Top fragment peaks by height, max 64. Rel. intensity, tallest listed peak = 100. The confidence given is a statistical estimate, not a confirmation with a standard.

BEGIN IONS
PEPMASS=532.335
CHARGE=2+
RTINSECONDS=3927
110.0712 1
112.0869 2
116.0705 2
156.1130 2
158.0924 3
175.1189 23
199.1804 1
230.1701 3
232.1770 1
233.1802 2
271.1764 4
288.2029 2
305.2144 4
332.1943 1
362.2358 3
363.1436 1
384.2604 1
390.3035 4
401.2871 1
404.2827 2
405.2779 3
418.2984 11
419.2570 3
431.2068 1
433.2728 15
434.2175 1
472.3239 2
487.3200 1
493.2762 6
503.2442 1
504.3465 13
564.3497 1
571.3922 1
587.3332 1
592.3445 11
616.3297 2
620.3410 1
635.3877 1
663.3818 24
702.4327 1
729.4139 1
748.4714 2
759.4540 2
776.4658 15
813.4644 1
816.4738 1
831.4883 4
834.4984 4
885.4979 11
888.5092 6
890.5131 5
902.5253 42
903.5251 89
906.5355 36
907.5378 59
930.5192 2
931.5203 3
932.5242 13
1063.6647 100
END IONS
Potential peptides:
#1 (+304.21)-GMVALLR: 99%
Modifications: a TMTpro tag on the N-terminus | Intensity explained: 37% | Backbone bonds with an ion: 6 of 6 | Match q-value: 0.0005 | Protein: Serine/threonine-protein kinase 32C (Stk32c, D4A3D9) | Location: 336-342 | Protein's organism: Rattus norvegicus | Neutral mass: 1062.655 Da | Residues whose order the peaks leave open: none
Assignments: 112.09 (imm. R-17) | 158.09 (y1-17) | 175.12 (y1) | 271.18 (y2-17) | 288.20 (y2) | 305.21 (cleaved tag) | 362.24 (b1) | 384.26 (y3-17) | 401.29 (y3) | 472.32 (y4) | 493.28 (b2) | 564.35 (a3) | 571.39 (y5) | 592.34 (b3) | 635.39 (a4) | 663.38 (b4) | 702.43 (y6) | 748.47 (a5) | 776.47 (b5) | 1063.66 (prec)

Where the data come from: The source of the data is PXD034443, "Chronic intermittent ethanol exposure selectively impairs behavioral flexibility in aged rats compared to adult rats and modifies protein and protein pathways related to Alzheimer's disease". The sample material stems from Rattus norvegicus. Recorded for this sample: material: hippocampus; time: aged (70 weeks old at start); tmt mix: ethanol gavage and water gavage rats; fraction: 5. The peptides come from proteins digested with trypsin. Spectrometer: Q Exactive HF.